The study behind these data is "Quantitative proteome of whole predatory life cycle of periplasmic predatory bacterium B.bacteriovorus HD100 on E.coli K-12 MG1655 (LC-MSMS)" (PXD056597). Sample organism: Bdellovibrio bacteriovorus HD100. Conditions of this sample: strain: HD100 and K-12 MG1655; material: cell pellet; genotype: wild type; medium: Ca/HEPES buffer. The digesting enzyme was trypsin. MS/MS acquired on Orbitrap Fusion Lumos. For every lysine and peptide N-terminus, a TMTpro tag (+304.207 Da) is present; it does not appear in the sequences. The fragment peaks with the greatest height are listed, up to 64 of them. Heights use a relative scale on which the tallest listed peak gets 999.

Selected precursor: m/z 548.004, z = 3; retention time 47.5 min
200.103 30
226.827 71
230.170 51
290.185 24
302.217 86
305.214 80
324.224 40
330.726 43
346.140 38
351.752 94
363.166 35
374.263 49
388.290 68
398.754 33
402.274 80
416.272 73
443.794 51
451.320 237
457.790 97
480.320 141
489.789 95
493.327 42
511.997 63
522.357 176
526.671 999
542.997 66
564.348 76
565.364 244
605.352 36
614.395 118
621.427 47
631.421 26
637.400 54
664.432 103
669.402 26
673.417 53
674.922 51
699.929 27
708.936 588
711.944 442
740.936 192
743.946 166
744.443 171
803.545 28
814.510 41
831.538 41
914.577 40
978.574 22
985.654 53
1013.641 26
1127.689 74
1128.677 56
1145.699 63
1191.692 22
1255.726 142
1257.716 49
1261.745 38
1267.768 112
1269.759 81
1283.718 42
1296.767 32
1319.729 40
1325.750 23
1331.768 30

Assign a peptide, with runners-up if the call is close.
RGLVTM(ox)VNK
Confidence: firm

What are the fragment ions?
451.32 y1
565.36 y2
664.43 y3
631.42 b3
831.54 b5
416.27 b5++
978.57 b6
489.79 b6++
1191.69 b8
614.40 b3-NH3
814.51 b5-NH3
914.58 b6-CH4SO
1013.64 b7-CH4SO
1127.69 b8-CH4SO
803.55 a5
526.67 precursor-CH4SO+++
305.21 whole tag

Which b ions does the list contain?
b3, b5, b6 and b8.

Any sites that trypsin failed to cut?
The number of missed sites is 1: after R1.